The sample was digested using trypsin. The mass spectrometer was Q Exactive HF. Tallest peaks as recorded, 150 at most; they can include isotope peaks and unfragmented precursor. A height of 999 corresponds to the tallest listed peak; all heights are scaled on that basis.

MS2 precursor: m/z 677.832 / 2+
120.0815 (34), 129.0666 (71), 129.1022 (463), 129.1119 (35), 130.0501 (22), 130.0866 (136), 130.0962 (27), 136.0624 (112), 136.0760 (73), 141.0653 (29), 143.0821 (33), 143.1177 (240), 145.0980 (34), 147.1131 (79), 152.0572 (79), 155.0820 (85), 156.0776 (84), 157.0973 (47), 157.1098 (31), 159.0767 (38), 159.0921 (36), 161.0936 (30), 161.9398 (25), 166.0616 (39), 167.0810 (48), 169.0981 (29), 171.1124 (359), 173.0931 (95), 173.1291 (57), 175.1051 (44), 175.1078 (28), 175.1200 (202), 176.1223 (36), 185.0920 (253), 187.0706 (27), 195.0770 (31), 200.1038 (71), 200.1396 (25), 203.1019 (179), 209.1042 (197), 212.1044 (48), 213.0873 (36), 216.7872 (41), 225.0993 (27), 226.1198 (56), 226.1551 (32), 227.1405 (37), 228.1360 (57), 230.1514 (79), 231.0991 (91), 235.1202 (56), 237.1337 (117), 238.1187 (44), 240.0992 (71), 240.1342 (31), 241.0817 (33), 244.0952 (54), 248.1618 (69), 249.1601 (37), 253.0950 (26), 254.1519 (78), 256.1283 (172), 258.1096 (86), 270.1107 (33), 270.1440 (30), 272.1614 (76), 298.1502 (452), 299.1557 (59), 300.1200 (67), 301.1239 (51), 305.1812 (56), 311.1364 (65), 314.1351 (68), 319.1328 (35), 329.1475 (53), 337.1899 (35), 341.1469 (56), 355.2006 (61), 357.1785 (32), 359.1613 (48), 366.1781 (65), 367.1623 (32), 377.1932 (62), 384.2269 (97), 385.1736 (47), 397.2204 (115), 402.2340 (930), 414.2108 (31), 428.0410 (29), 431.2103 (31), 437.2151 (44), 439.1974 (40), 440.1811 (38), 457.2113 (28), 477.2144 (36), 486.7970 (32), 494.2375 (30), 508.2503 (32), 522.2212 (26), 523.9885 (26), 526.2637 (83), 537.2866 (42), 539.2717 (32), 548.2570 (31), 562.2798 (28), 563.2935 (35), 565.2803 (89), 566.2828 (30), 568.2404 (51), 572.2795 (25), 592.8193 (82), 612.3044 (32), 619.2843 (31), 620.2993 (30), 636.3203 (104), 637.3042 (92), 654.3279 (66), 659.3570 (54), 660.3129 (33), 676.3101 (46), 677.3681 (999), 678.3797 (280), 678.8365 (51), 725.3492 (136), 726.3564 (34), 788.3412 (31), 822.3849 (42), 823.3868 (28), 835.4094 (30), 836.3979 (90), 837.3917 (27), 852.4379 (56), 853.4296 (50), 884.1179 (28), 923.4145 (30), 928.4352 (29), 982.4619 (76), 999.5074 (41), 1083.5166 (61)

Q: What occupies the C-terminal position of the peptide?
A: Alanine, symbol A.

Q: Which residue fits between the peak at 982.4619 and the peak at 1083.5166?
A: Observed difference: 101.0547. Matching residue: threonine (T). Residue mass: 101.0477.

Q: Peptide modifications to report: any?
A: No reportable modification.

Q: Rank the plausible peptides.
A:
#1 VATTEQAQEVHAA, probability 99%

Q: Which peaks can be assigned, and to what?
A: [(143.0821, "y2-H2O"), (143.1177, "a2"), (161.0936, "y2"), (171.1124, "b2"), (254.1519, "b3-H2O"), (272.1614, "b3"), (298.1502, "y3"), (299.1557, "y3 isotope"), (311.1364, "int EQA-H2O"), (329.1475, "int EQA"), (355.2006, "b4-H2O"), (357.1785, "int QEV"), (366.1781, "int EVH"), (397.2204, "y4"), (437.2151, "int EVHA"), (494.2375, "int QEVH"), (508.2503, "y5-H2O"), (526.2637, "y5"), (612.3044, "b6-H2O"), (619.2843, "y12-H2O++"), (636.3203, "y6-H2O"), (637.3042, "y6-NH3"), (654.3279, "y6"), (725.3492, "y7"), (726.3564, "y7 isotope"), (835.4094, "y8-H2O"), (836.3979, "y8-NH3"), (853.4296, "y8"), (982.4619, "y9"), (1083.5166, "y10")]

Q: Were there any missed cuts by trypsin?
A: No, none.

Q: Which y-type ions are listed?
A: y2, y3, y4, y5, y6, y7, y8, y9 and y10.

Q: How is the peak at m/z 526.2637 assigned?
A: The signal at m/z 526.2637 is annotated y5: the last 5 residues (EVHAA), charge 1+.